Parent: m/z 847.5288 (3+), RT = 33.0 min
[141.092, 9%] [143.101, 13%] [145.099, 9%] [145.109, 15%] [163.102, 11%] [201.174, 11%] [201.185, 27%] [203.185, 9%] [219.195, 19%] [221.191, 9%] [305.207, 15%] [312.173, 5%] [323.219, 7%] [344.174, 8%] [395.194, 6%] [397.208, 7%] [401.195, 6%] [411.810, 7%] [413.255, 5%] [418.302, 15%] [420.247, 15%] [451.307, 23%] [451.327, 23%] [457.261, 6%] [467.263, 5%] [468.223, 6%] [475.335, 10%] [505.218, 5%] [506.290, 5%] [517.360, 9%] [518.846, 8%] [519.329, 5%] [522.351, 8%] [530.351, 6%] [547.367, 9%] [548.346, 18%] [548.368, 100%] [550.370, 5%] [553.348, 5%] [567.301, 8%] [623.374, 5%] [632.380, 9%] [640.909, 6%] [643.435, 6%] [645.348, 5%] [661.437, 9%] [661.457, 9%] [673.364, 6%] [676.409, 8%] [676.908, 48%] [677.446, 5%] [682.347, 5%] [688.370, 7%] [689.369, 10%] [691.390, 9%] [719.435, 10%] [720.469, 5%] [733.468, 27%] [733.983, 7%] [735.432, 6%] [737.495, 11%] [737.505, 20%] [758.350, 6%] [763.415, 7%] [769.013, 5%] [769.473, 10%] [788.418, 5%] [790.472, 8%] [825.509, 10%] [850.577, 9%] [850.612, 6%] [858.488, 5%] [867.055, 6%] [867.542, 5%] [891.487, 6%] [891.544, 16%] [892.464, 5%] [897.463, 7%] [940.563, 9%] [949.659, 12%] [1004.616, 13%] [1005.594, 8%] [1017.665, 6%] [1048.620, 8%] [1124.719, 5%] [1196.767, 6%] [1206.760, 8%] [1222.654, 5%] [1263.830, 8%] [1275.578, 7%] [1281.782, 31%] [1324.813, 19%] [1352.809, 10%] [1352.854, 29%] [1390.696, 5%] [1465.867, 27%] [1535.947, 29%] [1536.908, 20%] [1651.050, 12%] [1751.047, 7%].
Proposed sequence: (itraq8)-K(itraq8)IVSSTGALALTEIPK(itraq8)
ID confidence: almost certain, 99%
Alternative assignments: -
Molecular formula: C94[13C]21H202N27[15N]3O32 | Calculated mass: 2539.5717 Da | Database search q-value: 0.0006 | Residues the ladder does not order: S5-G7
Marked peaks: y1 451.327 | internal LTEI 457.261 | b3(2+) 475.335 | b4(2+) 518.846 | y2 548.368 | y3 661.457 | b8(2+) 676.908 | b9(2+) 733.468 | b1 737.505 | b11(2+) 825.509 | b2 850.612 | b12-H2O(2+) 867.055 | b12-NH3(2+) 867.542 | y5 891.544 | b13(2+) 940.563 | b3 949.659 | y6 1004.616 | b6-H2O 1206.760 | b7 1281.782 | b8 1352.854 | b12 1751.047

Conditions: Sampled organism(s): Arachis hypogaea. Sample details: run type: fraction series; material: shell; extract: high-pH reversed-phase peptide fraction; itraq channels: mixed treatment conditions. Protein digestion was performed with trypsin. Run on TripleTOF 5600.